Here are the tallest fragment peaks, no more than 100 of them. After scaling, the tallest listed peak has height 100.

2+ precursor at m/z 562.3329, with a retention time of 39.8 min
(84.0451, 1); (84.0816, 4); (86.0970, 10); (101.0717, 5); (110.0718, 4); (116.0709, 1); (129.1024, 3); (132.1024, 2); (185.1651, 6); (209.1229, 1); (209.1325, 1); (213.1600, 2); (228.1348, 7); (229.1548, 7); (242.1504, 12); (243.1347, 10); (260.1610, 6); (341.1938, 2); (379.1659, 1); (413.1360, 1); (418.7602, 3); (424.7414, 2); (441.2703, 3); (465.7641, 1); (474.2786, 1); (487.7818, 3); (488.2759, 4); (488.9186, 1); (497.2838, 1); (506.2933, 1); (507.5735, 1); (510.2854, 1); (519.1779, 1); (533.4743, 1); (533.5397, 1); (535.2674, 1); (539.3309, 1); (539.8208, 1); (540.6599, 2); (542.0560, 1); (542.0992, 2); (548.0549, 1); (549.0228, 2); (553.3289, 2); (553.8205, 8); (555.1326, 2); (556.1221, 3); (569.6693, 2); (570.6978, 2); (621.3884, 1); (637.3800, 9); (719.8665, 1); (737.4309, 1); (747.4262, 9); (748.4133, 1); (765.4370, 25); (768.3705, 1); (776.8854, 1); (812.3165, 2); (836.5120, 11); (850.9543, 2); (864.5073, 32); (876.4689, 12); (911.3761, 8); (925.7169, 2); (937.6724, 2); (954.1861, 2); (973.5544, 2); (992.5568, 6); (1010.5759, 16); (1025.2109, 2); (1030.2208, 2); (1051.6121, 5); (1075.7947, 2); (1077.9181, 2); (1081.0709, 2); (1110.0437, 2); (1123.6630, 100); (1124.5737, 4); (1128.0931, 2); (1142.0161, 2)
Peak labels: {"y1": 132.1024, "y2": 260.1610, "b3": 341.1938, "b6": 637.3800, "b7": 765.4370, "b8": 864.5073, "b9": 992.5568, "y2-H2O": 242.1504, "y2-NH3": 243.1347, "b7-H2O": 747.4262, "b7-NH3": 748.4133, "b9-H2O++": 487.7818, "b9-NH3++": 488.2759, "a8": 836.5120, "precursor-H2O++": 553.3289, "precursor-NH3++": 553.8205, "precursor": 1123.6630, "Imm-Q-NH3": 84.0451, "Imm-K-NH3": 84.0816, "Imm-L/I": 86.0970, "Imm-Q": 101.0717}
Proposed sequence: SPRAPKQVQL
Reliability: 99%
Molecular formula: C49H86N16O14
Calculated mass: 1122.6509 Da
Precursor mass error: +0.3 ppm
Explained intensity: 63%
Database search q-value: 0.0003
Observed mass: 1122.651 Da
Residues the ladder does not order: S1-R3, A4-K6

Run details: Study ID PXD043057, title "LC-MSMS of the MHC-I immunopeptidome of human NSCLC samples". The sample was obtained from Homo sapiens. Conditions of this sample: material: lung tumor tissue; clinical group: non-small cell lung carcinoma; extract: MHC class I immunoprecipitation (W6/32), eluted peptides. Sample preparation did not include digestion with a protease. Source instrument: orbitrap.